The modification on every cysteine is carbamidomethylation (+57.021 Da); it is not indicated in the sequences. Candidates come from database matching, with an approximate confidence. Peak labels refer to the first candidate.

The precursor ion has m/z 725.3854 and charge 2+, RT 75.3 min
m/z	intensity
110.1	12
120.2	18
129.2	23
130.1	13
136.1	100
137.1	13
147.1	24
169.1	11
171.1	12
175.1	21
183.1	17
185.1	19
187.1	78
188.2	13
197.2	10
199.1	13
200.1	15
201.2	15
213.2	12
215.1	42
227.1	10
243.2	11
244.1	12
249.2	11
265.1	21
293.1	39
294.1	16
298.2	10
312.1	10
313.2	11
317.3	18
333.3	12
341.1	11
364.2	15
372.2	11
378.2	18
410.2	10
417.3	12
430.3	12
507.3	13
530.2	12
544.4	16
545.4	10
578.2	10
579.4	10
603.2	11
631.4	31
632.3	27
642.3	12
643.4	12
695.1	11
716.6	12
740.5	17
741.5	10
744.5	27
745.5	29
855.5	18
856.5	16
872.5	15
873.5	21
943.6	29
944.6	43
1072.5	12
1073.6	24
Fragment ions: 129.2 y1-H2O, 136.1 Imm-Y, 147.1 y1, 187.1 a2, 197.2 b2-H2O, 215.1 b2, 243.2 y2-NH3, 317.3 y3, 378.2 b3, 430.3 y4, 507.3 b4, 544.4 y5, 578.2 b5, 631.4 y6, 716.6 parent-H2O 2+, 744.5 y7, 855.5 y8-NH3, 872.5 y8, 943.6 y9, 1072.5 y10
Rank 1: DVYEAQLSNLGIK [99%]
Mods: none; Formula: C64H104N16O22; Calculated mass: 1448.7511 Da; Mass error: +3.5 ppm; Intensity explained: 43%; Bond coverage: 10 of 12; Measured neutral mass: 1448.756 Da

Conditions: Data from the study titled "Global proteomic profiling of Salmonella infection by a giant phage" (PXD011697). Sample: Salmonella phage SPN3US. Sample details: material: cells; medium: M9CA medium with glucose. Proteins were subjected to digestion with trypsin. Spectra from Orbitrap Fusion Lumos. Fragment m/z values are accurate only to about 0.5.